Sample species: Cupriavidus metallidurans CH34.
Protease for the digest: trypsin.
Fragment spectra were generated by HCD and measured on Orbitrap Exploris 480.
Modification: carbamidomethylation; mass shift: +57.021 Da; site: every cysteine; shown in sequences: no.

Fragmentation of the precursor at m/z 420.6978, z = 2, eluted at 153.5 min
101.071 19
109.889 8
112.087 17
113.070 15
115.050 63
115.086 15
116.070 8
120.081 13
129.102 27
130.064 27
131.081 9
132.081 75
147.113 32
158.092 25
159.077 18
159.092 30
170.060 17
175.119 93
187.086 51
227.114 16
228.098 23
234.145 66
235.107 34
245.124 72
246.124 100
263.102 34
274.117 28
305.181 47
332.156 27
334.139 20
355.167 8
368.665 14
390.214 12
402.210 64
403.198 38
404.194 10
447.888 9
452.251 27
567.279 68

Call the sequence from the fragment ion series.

Converting the precursor at m/z 420.6978 (2+) to neutral mass gives 839.381 Da.

y fragments, read from the C-terminus, starting with one water and one proton (19.018):
y1 147.113: +128.095 = K
y2 234.145: +87.032 = S
y3 305.181: +71.036 = A
y4 452.251: +147.070 = F
y5 567.279: +115.028 = D
Spacing between the final y ion and MH+: 273.11 = possibly C(+57.02) + L/I, or S + W

Putting the steps together: <273.11>DFASK. This is not a full sequence.

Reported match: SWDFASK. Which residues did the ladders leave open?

SW weighs 273.111, for the gap of 273.11.
The whole peptide comes to 839.381 Da, against 839.381 measured.

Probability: 0.99
Interpreted peaks: y1 = 147.113 | y2 = 234.145 | y3 = 305.181 | y4 = 452.251 | y5 = 567.279 | b2 = 274.117 | y1-H2O = 129.102 | y6-NH3++ = 368.665 | a2 = 246.124 | int. DFA = 334.139 | F immonium = 120.081 | W immonium = 159.092